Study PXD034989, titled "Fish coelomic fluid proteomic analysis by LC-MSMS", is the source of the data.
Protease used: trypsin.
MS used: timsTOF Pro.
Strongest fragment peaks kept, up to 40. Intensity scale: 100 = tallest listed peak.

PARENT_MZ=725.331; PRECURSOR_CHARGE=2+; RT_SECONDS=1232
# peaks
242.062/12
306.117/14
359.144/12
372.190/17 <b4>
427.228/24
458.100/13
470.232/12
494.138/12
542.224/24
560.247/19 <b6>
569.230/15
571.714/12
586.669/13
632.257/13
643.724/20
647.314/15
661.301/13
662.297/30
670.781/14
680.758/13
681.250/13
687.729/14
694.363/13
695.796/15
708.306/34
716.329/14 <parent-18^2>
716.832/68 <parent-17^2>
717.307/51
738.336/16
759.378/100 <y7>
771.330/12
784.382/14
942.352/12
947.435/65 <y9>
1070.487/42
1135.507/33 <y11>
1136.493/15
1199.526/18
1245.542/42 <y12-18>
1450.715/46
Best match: SVQGMGMGPSQQSR (90%)
PTMs: none | Calculated monoisotopic mass: 1448.6500 Da